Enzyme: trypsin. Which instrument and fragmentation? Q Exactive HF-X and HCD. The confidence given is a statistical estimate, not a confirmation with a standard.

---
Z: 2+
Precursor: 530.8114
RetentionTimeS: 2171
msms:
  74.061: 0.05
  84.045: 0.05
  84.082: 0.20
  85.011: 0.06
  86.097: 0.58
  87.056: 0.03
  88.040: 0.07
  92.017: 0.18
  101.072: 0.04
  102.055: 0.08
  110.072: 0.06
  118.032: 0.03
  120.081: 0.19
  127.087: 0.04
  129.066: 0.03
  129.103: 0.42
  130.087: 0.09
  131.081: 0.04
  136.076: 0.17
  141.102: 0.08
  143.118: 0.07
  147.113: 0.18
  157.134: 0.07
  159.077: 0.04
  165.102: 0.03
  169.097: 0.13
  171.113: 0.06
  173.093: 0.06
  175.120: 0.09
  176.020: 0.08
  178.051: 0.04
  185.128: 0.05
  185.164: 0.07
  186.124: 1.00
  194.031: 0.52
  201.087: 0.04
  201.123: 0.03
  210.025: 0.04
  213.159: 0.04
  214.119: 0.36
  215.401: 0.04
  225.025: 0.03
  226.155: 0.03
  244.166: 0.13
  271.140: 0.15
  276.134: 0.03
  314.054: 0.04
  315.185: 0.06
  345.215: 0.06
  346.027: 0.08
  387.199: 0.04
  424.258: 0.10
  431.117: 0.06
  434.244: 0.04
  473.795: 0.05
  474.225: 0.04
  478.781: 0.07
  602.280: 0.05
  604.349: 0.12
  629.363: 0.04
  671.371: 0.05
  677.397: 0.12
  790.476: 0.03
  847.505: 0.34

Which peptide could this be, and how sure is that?
1. NVGLGFKTPK	almost certain

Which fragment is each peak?
| m/z | ion |
|---|---|
| 74.061 | immonium T |
| 84.082 | immonium K-NH3 |
| 86.097 | immonium L/I |
| 87.056 | a1 |
| 120.081 | immonium F |
| 129.103 | y1-H2O |
| 130.087 | y1-NH3 |
| 143.118 | internal-GL-CO |
| 147.113 | y1 |
| 171.113 | internal-GL |
| 186.124 | a2 |
| 214.119 | b2 |
| 226.155 | y2-H2O |
| 244.166 | y2 |
| 271.140 | b3 |
| 345.215 | y3 |
| 424.258 | y8^2 |
| 434.244 | internal-GFKT |
| 473.795 | y9^2 |
| 677.397 | y6 |
| 790.476 | y7 |
| 847.505 | y8 |

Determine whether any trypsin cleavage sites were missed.
1 (after K7).